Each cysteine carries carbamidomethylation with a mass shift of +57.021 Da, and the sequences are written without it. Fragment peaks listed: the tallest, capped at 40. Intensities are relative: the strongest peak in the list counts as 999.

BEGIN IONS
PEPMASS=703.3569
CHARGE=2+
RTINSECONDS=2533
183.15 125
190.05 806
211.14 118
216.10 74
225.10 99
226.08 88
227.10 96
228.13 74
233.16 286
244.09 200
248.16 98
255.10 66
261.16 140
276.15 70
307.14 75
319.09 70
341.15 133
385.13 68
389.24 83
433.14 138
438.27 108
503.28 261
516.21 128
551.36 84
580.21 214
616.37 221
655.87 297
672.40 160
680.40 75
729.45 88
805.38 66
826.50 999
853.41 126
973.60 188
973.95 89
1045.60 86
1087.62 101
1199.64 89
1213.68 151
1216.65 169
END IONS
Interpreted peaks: 826.50 = y7 | 190.05 = b1 | 503.28 = y4 | 616.37 = y5 | 580.21 = b4 | 244.09 = int(EN) | 1216.65 = y10 | 433.14 = b3 | 516.21 = b4-CH4SO | 183.15 = int(PI-CO) | 211.14 = int(PI) | 438.27 = int(PIIN) | 1087.62 = y9 | 1199.64 = y10-NH3 | 729.45 = y6 | 226.08 = int(EN-H2O) | 551.36 = int(PIINL) | 389.24 = y3 | 680.40 = int(PIINLE) | 228.13 = int(IN) | 216.10 = int(EN-CO) | 319.09 = b2 | 276.15 = y2 | 255.10 = b2-CH4SO
Peptide: (+42.01)-M(+15.99)ENFPIINLEK
Match confidence: near certain
Theoretical neutral mass: 1404.6959 Da
Backbone bonds with an ion: 9 of 10
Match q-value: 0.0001
Observed mass: 1404.699 Da

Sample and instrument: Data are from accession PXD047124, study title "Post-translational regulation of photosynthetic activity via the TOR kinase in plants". The specimen is from Nicotiana benthamiana. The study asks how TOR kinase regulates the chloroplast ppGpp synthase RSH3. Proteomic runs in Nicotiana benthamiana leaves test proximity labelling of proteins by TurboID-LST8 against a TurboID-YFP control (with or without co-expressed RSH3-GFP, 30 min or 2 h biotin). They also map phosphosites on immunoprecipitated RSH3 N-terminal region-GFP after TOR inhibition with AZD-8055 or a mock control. The sample: material: leaf; treatment: biotin labelling; extract: streptavidin enrichment of biotinylated proteins. Protein digestion was performed with trypsin. Instrument = Q Exactive; fragmentation = HCD.